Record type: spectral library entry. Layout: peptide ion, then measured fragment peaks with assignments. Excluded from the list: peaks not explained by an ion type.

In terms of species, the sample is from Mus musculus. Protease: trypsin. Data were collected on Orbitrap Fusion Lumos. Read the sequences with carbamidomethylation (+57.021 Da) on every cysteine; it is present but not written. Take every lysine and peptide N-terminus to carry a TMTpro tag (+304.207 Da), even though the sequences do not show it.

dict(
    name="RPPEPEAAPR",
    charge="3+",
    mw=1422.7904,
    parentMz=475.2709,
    ms2=[(112.087,10.5,"Imm-R-NH3"),(158.092,31.7,"y1-NH3"),(175.119,71.5,"y1"),(255.145,43.1,"y2-NH3"),(271.171,36.9,"b2-NH3^2+"),(305.214,80.9,"tag ion"),(343.208,25.0,"y3"),(414.245,31.2,"y4"),(505.783,19.4,"b6^2+"),(541.300,14.3,"b7^2+"),(640.340,69.4,"y6"),(866.434,14.3,"y8"),(963.487,100.0,"y9")]
)
Assignment confidence: 0.99

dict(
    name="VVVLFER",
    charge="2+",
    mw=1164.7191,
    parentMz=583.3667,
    ms2=[(120.081,95.5,"Imm-F"),(158.092,14.0,"y1-NH3"),(175.119,100.0,"y1"),(287.135,16.5,"y2-NH3"),(304.161,10.5,"y2"),(305.214,61.8,"tag ion"),(376.287,16.2,"a1"),(390.202,72.7,"internal LFE"),(404.282,45.4,"b1"),(434.202,21.3,"y3-NH3"),(451.230,8.7,"y3"),(503.351,40.1,"b2"),(547.287,10.1,"y4-NH3"),(564.314,9.0,"y4"),(602.419,65.8,"b3"),(663.381,13.1,"y5"),(715.503,52.6,"b4"),(762.449,22.4,"y6"),(862.570,11.7,"b5")]
)
Assignment confidence: 0.99

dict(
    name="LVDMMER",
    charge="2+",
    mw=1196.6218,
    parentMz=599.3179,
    ms2=[(158.092,6.3,"y1-NH3"),(175.119,48.9,"y1"),(261.090,4.7,"internal ME"),(287.135,8.1,"y2-NH3"),(304.161,4.4,"y2"),(305.214,6.8,"tag ion"),(346.143,4.5,"internal VDM"),(390.303,6.3,"a1"),(418.175,6.7,"y3-NH3"),(418.298,15.4,"b1"),(435.202,5.7,"y3"),(517.366,6.0,"b2"),(549.215,4.4,"y4-NH3"),(566.242,100.0,"y4"),(632.393,47.8,"b3"),(664.242,5.2,"y5-NH3"),(681.268,7.0,"y5"),(763.433,24.8,"b4"),(780.336,7.3,"y6"),(894.473,7.8,"b5")]
)
Assignment confidence: 0.99